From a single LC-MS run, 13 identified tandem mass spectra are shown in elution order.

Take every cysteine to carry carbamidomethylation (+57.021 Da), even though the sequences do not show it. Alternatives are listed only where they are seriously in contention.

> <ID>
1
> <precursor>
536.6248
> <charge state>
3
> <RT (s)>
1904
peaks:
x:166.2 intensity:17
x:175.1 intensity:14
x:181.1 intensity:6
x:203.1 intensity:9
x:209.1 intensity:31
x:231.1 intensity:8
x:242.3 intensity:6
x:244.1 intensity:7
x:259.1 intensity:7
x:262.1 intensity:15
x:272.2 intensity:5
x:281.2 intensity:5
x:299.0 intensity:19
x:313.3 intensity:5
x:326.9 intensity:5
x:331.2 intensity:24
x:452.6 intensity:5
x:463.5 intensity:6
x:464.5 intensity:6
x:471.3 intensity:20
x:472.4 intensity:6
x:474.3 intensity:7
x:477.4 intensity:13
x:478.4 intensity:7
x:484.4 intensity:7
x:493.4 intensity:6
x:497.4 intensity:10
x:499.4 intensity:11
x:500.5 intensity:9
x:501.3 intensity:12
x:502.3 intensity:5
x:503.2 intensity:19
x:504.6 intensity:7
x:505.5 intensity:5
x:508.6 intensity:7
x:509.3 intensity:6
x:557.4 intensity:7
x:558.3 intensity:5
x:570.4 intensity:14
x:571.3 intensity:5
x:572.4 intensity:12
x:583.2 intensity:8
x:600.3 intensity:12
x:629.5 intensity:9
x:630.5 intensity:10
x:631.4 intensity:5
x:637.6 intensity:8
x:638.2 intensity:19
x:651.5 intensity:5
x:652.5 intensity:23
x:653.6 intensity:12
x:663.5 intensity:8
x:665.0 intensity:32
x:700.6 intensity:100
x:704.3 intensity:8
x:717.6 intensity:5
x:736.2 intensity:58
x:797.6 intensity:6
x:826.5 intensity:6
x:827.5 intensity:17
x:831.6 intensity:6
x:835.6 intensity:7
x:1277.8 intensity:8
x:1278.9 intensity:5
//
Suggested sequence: HAAAIQAISLDADRR
Confidence: confident
Theoretical neutral mass: 1606.8540 Da | Share of listed intensity explained: 47%
Fragment annotation: 166.2 (y2++); 175.1 (y1); 181.1 (a2); 209.1 (b2); 259.1 (y4++); 262.1 (b3-H2O); 313.3 (y2-H2O); 331.2 (y2); 499.4 (y4-H2O); 629.5 (y11++); 630.5 (b13-H2O++); 663.5 (b7); 665.0 (y12++); 700.6 (y13++); 717.6 (b14++); 736.2 (y14++); 1277.8 (b13); 1278.9 (b13 13C)

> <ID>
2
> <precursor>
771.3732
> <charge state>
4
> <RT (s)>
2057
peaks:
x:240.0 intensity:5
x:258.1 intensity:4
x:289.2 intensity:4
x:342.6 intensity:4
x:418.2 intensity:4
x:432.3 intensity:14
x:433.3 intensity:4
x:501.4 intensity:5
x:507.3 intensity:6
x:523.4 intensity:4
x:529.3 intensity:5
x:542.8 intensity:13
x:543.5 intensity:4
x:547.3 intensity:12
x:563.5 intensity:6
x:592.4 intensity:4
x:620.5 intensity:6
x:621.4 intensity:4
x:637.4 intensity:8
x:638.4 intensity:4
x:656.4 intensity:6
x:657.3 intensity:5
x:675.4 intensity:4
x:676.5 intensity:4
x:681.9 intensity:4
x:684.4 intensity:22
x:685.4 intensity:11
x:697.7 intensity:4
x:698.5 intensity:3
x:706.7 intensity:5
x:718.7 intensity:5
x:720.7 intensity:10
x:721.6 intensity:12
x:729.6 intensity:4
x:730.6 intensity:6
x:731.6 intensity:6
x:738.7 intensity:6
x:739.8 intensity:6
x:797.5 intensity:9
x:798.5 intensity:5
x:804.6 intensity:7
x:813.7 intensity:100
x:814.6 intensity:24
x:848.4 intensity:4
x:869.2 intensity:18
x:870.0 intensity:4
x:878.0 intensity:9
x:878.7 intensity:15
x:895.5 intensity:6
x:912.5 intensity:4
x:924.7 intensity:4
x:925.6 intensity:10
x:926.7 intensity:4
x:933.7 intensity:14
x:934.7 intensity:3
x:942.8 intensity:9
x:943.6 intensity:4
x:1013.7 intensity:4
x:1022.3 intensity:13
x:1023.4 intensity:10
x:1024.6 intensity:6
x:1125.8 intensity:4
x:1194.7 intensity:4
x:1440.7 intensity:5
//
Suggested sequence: QKVGQLEEQCQEPCQDTVKIHDVTGR
Confidence: confident
Theoretical neutral mass: 3081.4608 Da | Share of listed intensity explained: 55%
Fragment annotation: 432.3 (y4); 433.3 (y4 13C); 523.4 (b5-H2O); 529.3 (y5-H2O); 542.8 (y14+++); 547.3 (y5); 563.5 (y10++); 637.4 (b6-NH3); 638.4 (b6-NH3 13C); 684.4 (y6); 685.4 (y6 13C); 797.5 (y7); 798.5 (y7 13C); 813.7 (y14++); 869.2 (y15-H2O++); 878.0 (y15++); 895.5 (b8-NH3); 912.5 (b8); 925.6 (y8); 926.7 (y8 13C); 942.8 (y24+++); 1022.3 (y17++); 1125.8 (y10); 1440.7 (b12-NH3)

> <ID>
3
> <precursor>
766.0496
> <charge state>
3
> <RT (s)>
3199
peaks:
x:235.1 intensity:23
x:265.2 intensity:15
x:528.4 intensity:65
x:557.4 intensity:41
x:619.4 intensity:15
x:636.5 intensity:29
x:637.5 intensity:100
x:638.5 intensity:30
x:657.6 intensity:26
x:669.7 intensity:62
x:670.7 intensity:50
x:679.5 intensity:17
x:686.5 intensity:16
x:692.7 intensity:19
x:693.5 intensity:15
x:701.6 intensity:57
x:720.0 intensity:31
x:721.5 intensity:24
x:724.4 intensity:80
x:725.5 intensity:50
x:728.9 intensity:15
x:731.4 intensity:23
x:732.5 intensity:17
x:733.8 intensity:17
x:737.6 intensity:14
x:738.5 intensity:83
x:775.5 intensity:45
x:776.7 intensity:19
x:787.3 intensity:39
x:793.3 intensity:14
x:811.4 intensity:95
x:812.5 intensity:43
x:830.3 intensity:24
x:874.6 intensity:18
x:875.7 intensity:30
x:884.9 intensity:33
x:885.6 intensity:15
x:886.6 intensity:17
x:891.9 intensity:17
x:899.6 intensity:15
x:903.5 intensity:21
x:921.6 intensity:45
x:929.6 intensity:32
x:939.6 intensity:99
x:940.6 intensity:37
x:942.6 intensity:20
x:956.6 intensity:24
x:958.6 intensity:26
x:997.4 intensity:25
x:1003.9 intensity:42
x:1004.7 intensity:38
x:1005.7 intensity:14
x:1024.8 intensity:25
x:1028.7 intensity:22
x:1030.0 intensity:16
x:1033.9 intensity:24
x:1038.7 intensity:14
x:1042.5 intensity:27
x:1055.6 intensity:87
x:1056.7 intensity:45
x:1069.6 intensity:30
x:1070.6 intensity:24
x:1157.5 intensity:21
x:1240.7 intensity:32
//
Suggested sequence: IVSDISEGQVETVQSSPTTYR
Confidence: confident
Theoretical neutral mass: 2295.1230 Da | Share of listed intensity explained: 36% | Protein match: Ig mu chain C region (JEQ12_008126, A0A835ZX73)
Fragment annotation: 528.4 (b5); 619.4 (y5-H2O); 637.5 (y5); 638.5 (y5 13C); 679.5 (b13++); 724.4 (y6); 787.3 (b15++); 811.4 (y7); 812.5 (y7 13C); 884.9 (y16++); 929.6 (b18++ or b9); 939.6 (y8); 940.6 (y8 13C); 1028.7 (b10); 1038.7 (y9); 1042.5 (y19++); 1157.5 (b11)

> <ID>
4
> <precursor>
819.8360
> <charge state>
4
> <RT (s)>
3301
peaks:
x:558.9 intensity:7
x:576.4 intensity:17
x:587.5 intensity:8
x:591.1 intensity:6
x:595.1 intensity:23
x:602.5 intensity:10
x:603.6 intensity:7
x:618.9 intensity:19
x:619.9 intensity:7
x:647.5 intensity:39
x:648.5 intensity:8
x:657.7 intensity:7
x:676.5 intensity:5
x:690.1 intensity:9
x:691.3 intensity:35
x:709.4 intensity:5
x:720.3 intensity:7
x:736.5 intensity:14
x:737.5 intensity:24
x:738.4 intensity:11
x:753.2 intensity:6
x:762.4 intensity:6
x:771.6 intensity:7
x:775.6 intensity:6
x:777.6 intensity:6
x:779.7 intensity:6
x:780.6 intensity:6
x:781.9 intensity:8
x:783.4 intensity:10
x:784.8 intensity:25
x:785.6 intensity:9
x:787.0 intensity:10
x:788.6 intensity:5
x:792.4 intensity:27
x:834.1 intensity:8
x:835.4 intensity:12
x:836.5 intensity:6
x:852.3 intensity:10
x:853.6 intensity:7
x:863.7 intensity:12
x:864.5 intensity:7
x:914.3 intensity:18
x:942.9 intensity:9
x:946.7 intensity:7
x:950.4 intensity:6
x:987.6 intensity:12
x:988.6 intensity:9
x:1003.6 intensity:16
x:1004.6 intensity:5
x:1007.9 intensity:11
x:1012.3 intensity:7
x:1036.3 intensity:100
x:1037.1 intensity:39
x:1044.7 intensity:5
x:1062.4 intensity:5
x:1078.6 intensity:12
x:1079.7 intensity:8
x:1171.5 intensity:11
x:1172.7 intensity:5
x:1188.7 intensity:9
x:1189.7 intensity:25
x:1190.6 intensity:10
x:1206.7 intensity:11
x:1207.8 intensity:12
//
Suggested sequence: QQSTCKETGWPFCADEDWGEKCPSGCR
Confidence: confident
Theoretical neutral mass: 3275.3165 Da | Share of listed intensity explained: 35%
Fragment annotation: 576.4 (y5); 618.9 (y10++); 676.5 (y11++); 691.3 (y17+++); 736.5 (y6); 834.1 (y14++); 864.5 (y7); 914.3 (y15++); 987.6 (y16++); 1036.3 (y17++); 1188.7 (b10-H2O); 1189.7 (b10-NH3); 1190.6 (b10-NH3 13C); 1206.7 (b10)

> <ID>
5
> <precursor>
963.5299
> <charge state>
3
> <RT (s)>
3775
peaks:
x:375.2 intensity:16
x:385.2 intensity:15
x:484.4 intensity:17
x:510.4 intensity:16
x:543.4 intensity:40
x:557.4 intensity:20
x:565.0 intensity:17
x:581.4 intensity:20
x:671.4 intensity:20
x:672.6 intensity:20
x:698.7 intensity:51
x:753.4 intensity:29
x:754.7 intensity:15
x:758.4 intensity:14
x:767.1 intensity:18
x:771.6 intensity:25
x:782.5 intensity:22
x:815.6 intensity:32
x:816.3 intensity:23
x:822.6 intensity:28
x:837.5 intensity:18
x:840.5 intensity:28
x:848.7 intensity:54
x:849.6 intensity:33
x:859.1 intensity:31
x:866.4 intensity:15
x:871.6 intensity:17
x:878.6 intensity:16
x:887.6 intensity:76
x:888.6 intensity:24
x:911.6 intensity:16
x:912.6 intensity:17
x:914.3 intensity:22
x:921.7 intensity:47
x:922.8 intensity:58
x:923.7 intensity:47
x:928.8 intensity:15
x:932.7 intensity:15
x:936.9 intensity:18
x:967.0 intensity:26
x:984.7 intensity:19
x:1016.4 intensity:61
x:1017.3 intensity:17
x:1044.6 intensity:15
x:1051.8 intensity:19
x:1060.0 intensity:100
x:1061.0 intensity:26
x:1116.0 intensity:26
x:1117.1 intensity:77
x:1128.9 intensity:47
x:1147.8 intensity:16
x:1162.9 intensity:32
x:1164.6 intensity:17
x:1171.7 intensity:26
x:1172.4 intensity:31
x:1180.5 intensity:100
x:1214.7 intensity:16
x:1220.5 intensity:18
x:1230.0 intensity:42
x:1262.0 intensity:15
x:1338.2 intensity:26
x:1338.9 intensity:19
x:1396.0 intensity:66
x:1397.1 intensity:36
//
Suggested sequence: TISEVQLSVSAGSPHPAVGSLTVKAPLSR
Confidence: confident
Theoretical neutral mass: 2887.5767 Da | Share of listed intensity explained: 50%
Fragment annotation: 375.2 (y3); 543.4 (y5); 565.0 (y11++); 671.4 (y6); 698.7 (y14++); 767.1 (y15++); 771.6 (b7); 815.6 (y16++); 822.6 (b17-H2O++); 840.5 (b8-H2O); 859.1 (y17++); 871.6 (y8); 887.6 (y18++); 914.3 (y19-H2O++); 967.0 (y20++); 984.7 (y9); 1016.4 (y21++); 1044.6 (b10); 1060.0 (y22++ or b22++); 1128.9 (y11); 1180.5 (y24++); 1230.0 (y25++); 1338.2 (y27++); 1396.0 (y14); 1397.1 (y14 13C)

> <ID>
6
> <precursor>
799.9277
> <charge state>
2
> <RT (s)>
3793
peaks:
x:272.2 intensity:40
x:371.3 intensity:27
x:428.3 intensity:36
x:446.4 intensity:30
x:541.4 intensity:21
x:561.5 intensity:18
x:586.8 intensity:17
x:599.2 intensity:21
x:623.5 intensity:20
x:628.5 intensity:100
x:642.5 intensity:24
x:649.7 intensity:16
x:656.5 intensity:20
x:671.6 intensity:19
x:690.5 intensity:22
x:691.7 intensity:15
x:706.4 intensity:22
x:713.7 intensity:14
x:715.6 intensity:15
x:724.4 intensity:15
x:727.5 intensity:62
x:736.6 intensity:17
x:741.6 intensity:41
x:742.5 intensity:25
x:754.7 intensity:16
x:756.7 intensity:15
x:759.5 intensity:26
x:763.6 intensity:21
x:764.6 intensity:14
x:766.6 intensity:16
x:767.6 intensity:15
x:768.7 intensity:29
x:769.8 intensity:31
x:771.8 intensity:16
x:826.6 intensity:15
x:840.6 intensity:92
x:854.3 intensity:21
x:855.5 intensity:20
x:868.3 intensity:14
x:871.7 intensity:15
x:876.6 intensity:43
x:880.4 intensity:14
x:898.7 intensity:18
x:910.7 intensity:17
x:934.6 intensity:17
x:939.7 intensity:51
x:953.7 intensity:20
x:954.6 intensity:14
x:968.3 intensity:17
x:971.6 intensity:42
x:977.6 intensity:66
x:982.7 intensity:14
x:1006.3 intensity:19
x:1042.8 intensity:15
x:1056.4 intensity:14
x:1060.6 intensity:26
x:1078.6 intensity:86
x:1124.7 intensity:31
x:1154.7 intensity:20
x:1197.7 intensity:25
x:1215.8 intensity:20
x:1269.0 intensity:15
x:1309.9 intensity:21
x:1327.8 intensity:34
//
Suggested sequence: NTDGSGQVIVSLGVPR
Confidence: confident
Theoretical neutral mass: 1597.8424 Da | Share of listed intensity explained: 34%
Fragment annotation: 272.2 (y2); 371.3 (y3); 428.3 (y4); 541.4 (y5); 628.5 (y6); 727.5 (y7); 759.5 (b8); 840.6 (y8); 939.7 (y9); 971.6 (b10); 1124.7 (y11); 1154.7 (b12-NH3); 1327.8 (b14)

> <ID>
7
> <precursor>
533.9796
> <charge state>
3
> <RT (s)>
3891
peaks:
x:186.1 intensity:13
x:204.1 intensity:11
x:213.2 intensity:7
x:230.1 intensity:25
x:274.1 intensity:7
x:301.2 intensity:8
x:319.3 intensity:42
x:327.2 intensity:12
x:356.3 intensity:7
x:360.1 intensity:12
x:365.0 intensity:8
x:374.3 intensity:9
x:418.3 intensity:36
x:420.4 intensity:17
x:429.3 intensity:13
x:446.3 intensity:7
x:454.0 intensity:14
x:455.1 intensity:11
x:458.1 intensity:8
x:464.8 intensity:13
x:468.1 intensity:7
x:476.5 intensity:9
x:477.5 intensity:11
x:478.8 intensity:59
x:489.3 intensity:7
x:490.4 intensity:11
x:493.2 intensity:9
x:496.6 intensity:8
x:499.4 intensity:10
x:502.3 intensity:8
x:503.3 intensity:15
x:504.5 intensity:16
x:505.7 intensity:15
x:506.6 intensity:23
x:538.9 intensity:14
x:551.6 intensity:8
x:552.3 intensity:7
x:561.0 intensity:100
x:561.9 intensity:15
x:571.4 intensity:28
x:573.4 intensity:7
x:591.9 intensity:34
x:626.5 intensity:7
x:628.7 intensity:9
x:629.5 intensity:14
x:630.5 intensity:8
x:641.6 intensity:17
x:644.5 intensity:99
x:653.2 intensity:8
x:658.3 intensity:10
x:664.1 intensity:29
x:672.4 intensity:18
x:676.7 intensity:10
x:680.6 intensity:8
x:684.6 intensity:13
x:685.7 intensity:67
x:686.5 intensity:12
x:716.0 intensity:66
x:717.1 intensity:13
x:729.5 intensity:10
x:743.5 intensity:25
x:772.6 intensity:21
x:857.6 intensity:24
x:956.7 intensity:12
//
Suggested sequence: RGIPFTGQVLLVDGK
Confidence: confident
Theoretical neutral mass: 1598.9144 Da | Share of listed intensity explained: 42%
Fragment annotation: 186.1 (a2 or y2-H2O); 204.1 (y2); 301.2 (y3-H2O); 319.3 (y3); 327.2 (b3); 356.3 (b7-H2O++); 418.3 (y4); 420.4 (b8-H2O++); 429.3 (b8++); 464.8 (y9++); 478.8 (b9++); 571.4 (b5); 591.9 (b11++); 626.5 (y6-H2O); 641.6 (b12++); 644.5 (y6); 672.4 (b6); 729.5 (b7); 743.5 (y7); 857.6 (b8); 956.7 (b9)

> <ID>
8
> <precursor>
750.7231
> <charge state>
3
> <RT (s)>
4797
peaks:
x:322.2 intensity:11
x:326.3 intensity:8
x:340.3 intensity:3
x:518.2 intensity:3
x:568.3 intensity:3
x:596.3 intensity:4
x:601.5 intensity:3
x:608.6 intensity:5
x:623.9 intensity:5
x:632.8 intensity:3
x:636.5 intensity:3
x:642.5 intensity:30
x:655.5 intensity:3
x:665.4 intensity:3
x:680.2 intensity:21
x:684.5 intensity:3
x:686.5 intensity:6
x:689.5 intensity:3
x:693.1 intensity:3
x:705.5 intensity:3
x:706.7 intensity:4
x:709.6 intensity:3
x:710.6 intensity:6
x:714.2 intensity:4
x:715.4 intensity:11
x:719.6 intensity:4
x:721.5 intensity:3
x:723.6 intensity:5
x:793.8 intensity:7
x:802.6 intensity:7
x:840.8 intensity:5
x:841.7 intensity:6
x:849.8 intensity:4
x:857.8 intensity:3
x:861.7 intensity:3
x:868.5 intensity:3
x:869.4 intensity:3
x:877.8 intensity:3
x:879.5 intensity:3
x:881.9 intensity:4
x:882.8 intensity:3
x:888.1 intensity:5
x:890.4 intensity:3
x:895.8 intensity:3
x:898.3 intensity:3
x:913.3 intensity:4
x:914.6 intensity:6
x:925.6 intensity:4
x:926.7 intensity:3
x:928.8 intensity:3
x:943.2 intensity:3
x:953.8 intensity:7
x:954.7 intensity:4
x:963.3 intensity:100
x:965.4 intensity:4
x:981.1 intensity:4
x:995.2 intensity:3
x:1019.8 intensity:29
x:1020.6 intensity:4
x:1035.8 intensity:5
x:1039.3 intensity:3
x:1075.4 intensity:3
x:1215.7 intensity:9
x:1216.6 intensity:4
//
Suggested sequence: LVLPELTLRPGGASYDMDFR
Confidence: confident
Theoretical neutral mass: 2249.1514 Da | Share of listed intensity explained: 54%
Fragment annotation: 322.2 (y2); 326.3 (b3); 568.3 (y4); 642.5 (y17+++); 680.2 (y18+++); 686.5 (y12++); 879.5 (b8); 914.6 (y16++); 963.3 (y17++); 1019.8 (y18++); 1035.8 (b9); 1215.7 (y11); 1216.6 (y11 13C)

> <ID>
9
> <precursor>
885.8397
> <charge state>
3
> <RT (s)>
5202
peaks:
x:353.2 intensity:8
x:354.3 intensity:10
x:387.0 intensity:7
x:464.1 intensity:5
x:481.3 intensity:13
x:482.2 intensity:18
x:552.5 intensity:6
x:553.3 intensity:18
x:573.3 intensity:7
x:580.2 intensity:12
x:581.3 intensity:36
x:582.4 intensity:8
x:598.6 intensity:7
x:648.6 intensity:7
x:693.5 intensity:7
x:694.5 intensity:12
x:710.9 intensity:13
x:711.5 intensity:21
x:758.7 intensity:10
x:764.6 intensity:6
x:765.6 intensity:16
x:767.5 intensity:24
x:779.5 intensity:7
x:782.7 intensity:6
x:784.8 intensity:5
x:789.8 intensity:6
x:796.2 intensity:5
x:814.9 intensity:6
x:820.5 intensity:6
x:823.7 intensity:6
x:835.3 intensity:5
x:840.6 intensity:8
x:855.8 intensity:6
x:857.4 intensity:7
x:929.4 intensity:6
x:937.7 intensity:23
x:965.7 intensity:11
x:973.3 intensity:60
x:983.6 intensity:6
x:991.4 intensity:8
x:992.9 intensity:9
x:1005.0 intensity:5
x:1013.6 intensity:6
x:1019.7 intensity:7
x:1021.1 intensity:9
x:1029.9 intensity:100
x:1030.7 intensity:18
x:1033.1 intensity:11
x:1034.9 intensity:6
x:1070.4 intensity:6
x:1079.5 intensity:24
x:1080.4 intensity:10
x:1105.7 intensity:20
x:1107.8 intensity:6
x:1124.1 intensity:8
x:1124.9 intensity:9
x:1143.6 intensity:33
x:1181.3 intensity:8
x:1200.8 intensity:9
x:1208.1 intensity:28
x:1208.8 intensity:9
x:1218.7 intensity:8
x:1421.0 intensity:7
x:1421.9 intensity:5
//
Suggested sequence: QLEQVIAINLLPSRDTQYLSLIK
Confidence: confident
Theoretical neutral mass: 2654.5007 Da | Share of listed intensity explained: 67%
Fragment annotation: 353.2 (b3-H2O); 354.3 (b3-NH3); 481.3 (b4-H2O); 482.2 (b4-NH3); 573.3 (y5); 581.3 (b5-NH3); 582.4 (b5-NH3 13C); 598.6 (b5); 693.5 (b6-H2O); 694.5 (b6-NH3); 710.9 (y12++ or b13++); 711.5 (b6); 758.7 (y13-H2O++); 764.6 (b7-H2O); 765.6 (b7-NH3); 767.5 (y13++); 937.7 (y16++); 965.7 (y8); 973.3 (y17++); 1029.9 (y18++); 1033.1 (b18-H2O++); 1079.5 (y19++); 1105.7 (b10-NH3); 1143.6 (y20++); 1208.1 (y21++); 1218.7 (y10-H2O or b11-NH3); 1421.0 (y12); 1421.9 (y12 13C)

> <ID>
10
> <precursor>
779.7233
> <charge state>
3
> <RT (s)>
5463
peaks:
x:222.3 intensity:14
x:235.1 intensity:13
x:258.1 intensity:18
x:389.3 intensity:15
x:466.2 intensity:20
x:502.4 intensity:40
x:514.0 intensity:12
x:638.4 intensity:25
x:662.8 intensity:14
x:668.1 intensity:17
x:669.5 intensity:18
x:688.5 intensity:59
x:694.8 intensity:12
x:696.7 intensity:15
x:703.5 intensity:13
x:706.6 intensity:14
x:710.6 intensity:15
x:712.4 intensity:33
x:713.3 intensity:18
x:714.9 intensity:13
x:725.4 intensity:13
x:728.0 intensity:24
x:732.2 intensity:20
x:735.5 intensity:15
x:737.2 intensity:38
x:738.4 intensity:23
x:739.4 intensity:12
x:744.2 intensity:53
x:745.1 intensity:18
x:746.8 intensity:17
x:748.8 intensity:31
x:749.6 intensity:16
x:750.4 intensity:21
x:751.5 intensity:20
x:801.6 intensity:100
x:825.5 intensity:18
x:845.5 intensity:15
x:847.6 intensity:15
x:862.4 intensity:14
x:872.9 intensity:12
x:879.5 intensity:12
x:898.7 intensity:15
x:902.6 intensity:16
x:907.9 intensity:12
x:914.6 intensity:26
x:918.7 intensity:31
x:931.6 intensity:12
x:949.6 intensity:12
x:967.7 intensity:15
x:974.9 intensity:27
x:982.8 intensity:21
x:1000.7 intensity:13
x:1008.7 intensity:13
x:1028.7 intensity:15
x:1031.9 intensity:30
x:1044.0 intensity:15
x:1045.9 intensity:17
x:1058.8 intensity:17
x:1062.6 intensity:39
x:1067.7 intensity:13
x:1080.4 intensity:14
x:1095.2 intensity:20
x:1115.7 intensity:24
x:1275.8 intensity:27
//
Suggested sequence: YVDQNQNSICNSLLWLLEK
Confidence: confident
Theoretical neutral mass: 2336.1471 Da | Share of listed intensity explained: 41%
Fragment annotation: 389.3 (y3); 502.4 (y4); 638.4 (y10++); 688.5 (y5); 703.5 (b12-H2O++); 712.4 (b12++); 801.6 (y6); 825.5 (b14++); 845.5 (b7-NH3); 862.4 (b7); 914.6 (y7); 918.7 (b15++); 949.6 (b8); 974.9 (b16++); 1031.9 (b17++); 1062.6 (b9); 1115.7 (y9); 1275.8 (y10)

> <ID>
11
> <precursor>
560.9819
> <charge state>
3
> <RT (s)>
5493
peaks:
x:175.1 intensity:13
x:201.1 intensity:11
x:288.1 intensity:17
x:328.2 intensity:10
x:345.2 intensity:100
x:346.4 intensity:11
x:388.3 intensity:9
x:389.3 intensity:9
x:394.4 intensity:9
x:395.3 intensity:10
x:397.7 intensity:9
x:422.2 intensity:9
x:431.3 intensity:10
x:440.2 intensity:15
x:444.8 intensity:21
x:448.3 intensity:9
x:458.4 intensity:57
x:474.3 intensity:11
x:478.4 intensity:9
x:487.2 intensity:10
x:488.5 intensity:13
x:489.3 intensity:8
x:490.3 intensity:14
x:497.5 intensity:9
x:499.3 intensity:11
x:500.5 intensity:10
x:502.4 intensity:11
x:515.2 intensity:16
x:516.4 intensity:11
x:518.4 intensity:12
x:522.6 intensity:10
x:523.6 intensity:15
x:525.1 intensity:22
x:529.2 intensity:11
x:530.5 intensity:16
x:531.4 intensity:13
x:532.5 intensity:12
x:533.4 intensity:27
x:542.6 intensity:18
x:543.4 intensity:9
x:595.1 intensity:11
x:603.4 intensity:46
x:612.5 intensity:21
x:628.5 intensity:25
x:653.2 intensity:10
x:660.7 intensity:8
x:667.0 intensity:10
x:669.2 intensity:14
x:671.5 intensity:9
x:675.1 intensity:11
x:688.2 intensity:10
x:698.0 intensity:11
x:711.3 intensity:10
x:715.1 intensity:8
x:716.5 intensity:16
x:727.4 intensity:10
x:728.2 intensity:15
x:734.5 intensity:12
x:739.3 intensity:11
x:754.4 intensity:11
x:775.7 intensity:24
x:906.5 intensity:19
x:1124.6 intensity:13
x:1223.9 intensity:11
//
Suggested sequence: ENTLYLTAFAVIGIR
Confidence: confident
Theoretical neutral mass: 1679.9247 Da | Share of listed intensity explained: 39%
Fragment annotation: 175.1 (y1); 288.1 (y2); 328.2 (y3-NH3 or b3-NH3); 345.2 (b3 or y3); 388.3 (y7++); 444.8 (b8-H2O++); 458.4 (y4); 474.3 (y9++); 612.5 (b11++ or y11++); 628.5 (y6); 669.2 (y12++ or b12++); 734.5 (b6); 775.7 (y7); 906.5 (b8); 1124.6 (b10); 1223.9 (y11)

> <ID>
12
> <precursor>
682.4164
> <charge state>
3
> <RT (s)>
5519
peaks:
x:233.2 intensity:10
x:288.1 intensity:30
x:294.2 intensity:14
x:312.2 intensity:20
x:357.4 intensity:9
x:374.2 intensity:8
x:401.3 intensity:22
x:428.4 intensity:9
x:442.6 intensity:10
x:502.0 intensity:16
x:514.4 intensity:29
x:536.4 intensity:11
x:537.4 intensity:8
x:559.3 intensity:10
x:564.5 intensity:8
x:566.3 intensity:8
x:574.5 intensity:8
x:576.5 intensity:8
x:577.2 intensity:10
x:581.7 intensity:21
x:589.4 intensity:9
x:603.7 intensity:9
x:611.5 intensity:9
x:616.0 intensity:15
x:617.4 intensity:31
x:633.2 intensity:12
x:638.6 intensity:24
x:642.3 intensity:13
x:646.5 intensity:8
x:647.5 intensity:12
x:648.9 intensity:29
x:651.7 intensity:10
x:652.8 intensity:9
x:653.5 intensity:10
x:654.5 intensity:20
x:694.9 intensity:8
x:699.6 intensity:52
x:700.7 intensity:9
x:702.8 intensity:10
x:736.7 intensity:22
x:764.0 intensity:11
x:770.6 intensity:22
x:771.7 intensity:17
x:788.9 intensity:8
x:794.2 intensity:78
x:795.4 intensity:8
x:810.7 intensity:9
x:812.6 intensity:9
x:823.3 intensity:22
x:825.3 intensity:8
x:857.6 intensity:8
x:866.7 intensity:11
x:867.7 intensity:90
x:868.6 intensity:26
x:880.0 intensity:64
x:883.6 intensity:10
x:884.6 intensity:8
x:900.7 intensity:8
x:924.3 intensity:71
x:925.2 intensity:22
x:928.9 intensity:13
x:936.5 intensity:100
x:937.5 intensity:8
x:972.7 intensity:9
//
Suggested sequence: GRLPAVAQAVAQLAGQLLIR
Confidence: fairly confident
Theoretical neutral mass: 2044.2269 Da | Share of listed intensity explained: 33%
Fragment annotation: 288.1 (y2); 401.3 (y3); 514.4 (y4); 638.6 (b13++); 642.3 (y5); 699.6 (y6); 700.7 (y6 13C); 702.8 (b15++); 770.6 (y7); 823.3 (b17++); 880.0 (b18++); 883.6 (y8); 936.5 (b19++)

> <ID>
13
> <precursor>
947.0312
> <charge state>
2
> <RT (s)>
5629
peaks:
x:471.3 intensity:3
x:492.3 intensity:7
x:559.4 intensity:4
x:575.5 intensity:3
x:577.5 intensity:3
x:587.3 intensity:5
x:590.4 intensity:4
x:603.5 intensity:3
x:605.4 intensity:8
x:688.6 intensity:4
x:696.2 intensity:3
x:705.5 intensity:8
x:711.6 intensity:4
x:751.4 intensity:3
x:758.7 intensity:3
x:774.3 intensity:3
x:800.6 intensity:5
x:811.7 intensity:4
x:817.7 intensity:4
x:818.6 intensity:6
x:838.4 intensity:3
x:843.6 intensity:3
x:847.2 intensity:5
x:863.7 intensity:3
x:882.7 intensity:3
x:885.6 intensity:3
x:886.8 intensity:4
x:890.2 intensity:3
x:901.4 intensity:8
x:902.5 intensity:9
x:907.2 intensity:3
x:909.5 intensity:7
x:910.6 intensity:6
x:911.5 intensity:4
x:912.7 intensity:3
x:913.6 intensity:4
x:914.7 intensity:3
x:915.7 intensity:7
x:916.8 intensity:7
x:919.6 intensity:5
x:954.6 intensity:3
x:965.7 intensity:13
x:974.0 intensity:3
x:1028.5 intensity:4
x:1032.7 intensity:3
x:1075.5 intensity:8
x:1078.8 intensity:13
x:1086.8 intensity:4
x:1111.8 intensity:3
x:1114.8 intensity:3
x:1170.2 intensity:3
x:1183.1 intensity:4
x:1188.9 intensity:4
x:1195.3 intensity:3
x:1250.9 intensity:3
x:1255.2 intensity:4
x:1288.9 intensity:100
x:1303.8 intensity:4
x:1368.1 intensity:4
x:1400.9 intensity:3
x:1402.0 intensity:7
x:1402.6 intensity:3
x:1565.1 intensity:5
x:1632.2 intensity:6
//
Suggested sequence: TVQYLPILFIDQLSSR
Confidence: confident
Theoretical neutral mass: 1892.0407 Da | Share of listed intensity explained: 51% | Protein match: CLPTM1 like (CLPTM1L, A0AC11BHM5)
Fragment annotation: 492.3 (b4); 577.5 (a5); 590.4 (y5); 605.4 (b5); 705.5 (y6); 800.6 (y7-H2O); 818.6 (y7); 847.2 (y14++); 965.7 (y8); 1078.8 (y9); 1188.9 (b10); 1288.9 (y11); 1303.8 (b11); 1402.0 (y12); 1565.1 (y13); 1632.2 (b14)

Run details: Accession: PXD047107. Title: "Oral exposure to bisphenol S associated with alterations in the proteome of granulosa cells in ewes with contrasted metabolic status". The sample is from Ovis aries. Sample conditions: strain: Ile-de-France; material: granulosa cells from preovulatory follicles; fraction: gel band 1. Cleavage enzyme: trypsin. Instrument = LTQ Orbitrap Velos. The fragment scans are low resolution (about ±0.5 m/z).